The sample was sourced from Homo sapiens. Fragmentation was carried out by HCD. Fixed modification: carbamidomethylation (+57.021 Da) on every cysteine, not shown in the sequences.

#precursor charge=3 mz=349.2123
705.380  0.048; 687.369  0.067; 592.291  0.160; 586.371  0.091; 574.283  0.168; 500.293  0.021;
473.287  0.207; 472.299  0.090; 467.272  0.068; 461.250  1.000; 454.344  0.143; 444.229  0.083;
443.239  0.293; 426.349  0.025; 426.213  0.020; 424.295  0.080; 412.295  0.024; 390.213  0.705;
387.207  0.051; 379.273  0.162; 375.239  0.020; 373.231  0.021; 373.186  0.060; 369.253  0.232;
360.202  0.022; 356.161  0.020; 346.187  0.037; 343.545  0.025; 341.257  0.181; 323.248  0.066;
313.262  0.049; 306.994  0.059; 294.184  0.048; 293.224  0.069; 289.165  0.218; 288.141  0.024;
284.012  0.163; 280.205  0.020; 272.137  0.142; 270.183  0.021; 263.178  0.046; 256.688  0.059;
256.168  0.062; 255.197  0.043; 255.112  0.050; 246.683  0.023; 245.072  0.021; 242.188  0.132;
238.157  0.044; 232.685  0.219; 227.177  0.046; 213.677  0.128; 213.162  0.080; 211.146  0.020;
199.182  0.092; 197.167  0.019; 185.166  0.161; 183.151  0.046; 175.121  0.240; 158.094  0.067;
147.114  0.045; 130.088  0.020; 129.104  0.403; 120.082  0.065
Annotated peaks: y1-NH3 at 158.094, y1 at 175.121, int. VL-CO at 185.166, int. VL at 213.162, b2 at 242.188, y2-NH3 at 272.137, y2 at 289.165, a3 at 313.262, b3-H2O at 323.248, b3 at 341.257, y3-NH3 at 373.186, y3 at 390.213, a4 at 426.349, y4-H2O at 443.239, b4 at 454.344, y4 at 461.250, int. KVLM at 472.299, y5-H2O at 574.283, y5 at 592.291, y6-H2O at 687.369, y6 at 705.380
Matches:
- IKVLMATNR (0.50)
- IKVIMATNR (0.50)
The I/L forms fit the peaks equally well.
Measured neutral mass: 1044.615 Da